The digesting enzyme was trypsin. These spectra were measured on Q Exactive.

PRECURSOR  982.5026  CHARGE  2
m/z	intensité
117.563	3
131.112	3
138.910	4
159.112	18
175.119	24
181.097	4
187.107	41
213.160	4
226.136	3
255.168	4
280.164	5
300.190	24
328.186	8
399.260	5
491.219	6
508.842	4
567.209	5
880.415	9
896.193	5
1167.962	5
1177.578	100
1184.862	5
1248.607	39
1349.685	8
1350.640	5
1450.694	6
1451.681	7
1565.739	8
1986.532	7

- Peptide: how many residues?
  18 amino acid residues.

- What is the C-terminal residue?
  Arginine, i.e. R.

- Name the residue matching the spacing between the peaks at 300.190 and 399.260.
  The spacing comes out at 99.070. That corresponds to valine (V), residue mass 99.068.

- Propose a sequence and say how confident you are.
  - SVIVDTTAPTVFIENSDR, near certain, 99%

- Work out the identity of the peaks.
  a2 159.112
y1 175.119
b2 187.107
VI internal 213.160
b3 300.190
IVD internal 328.186
b4 399.260
y4 491.219
y7 880.415
y10 1177.578
y11 1248.607
y14 1565.739

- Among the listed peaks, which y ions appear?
  y1, y4, y7, y10, y11 and y14.